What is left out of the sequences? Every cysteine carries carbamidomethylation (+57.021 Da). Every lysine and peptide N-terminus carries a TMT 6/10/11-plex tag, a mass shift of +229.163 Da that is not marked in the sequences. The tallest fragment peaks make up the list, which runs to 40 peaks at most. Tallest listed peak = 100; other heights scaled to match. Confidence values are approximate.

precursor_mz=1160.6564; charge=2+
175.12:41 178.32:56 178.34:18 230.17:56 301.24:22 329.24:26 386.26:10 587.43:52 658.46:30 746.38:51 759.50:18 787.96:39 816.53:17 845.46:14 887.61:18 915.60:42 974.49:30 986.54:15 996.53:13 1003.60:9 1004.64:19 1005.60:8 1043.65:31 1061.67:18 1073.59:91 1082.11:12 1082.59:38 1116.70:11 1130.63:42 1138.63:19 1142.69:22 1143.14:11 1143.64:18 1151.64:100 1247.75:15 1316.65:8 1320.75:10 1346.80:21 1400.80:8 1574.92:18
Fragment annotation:
y1	175.12
y6	1247.75
y7	1346.80
y9	1574.92
y9²⁺	787.96
y14²⁺	996.53
b1	329.24
b2	386.26
b6	746.38
b7	845.46
b8	974.49
b11	1316.65
b14²⁺	1073.59
a1	301.24
p-H2O²⁺	1151.64
tag ion	230.17
Ranking:
1. VGGTSDVEVNEKKDR | 0.99
Molecular formula: C90[13C]12H173N24[15N]3O33
Precursor error: -0.9 ppm
Share of listed intensity explained: 51%
Cleavages seen: 8 of 14
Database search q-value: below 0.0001
Protein: 60 kDa heat shock protein, mitochondrial (HSPD1, P10809)
Residues: 406-420
Neutral mass: 2319.298 Da
Stretches of unproven order: G3-D6, N10-E11, K12-D14

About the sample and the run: Sample source (organism): Homo sapiens. Sample details: material: cultured cells. The protease used was trypsin. Run on Orbitrap Fusion Lumos, fragmented with HCD.